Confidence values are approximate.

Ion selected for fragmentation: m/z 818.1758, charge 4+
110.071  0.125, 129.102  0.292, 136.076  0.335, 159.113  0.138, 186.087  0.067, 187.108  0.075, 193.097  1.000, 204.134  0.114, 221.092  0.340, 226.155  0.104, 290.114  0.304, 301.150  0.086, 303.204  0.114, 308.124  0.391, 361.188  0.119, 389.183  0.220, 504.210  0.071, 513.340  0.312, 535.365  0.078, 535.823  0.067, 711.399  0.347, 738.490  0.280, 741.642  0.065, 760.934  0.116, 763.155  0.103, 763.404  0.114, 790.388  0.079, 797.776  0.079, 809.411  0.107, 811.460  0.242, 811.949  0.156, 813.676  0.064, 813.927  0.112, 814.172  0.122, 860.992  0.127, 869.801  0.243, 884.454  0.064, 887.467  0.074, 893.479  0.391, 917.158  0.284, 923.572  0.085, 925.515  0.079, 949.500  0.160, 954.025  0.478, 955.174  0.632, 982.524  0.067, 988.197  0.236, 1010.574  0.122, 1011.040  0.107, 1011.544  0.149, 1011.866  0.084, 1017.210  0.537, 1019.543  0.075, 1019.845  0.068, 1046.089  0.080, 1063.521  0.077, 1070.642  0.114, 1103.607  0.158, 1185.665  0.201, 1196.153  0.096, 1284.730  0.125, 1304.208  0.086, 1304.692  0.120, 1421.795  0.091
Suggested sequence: GYSVNAASEGKDALGEVTVHVDFGQPKPIVGK
ID confidence: 99%
Mods: none; Formula: C145H229N39O47; Precursor mass error: +0.4 ppm; Share of listed intensity explained: 85%; Backbone bonds with an ion: 24 of 31; Source protein: 2-isopropylmalate synthase (leuA, B2ULC1); Neutral mass: 3268.674 Da
Explained peaks:
204.134 y2+
303.204 y3+
513.340 y5+
738.490 y7+
923.572 y9+
1070.642 y10+
535.823 y10++
1185.665 y11+
1284.730 y12+
1421.795 y13+
711.399 y13++
760.934 y14++
811.460 y15++
860.992 y16++
925.515 y17++
954.025 y18++
1010.574 y19++
1046.089 y20++
1103.607 y21++
1196.153 y23++
797.776 y23+++
1304.208 y25++
869.801 y25+++
893.479 y26+++
917.158 y27+++
955.174 y28+++
988.197 y29+++
1017.210 y30+++
763.155 y30++++
221.092 b2+
308.124 b3+
129.102 y1-H2O+
187.108 y2-NH3+
290.114 b3-H2O+
389.183 b4-H2O+
504.210 b5-NH3+
193.097 a2+
813.676 precursor-H2O++++
813.927 precursor-NH3++++
186.087 int. NA
226.155 int. PK
301.150 int. SVN
535.365 int. PKPIV
110.071 H immonium
136.076 Y immonium
763.404 y30++++ isotope
814.172 precursor-NH3++++ isotope

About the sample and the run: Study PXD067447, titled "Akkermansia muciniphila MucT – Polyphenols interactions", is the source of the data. Taxonomy: Akkermansia muciniphila ATCC BAA-835. Sample details: strain: MucT (ATCC BAA-835); material: cells; medium: basal medium; treatment: vehicle control; time: 12 h. Enzymatic digestion was performed using trypsin. The instrument was Orbitrap Exploris 480, and the fragmentation method was HCD.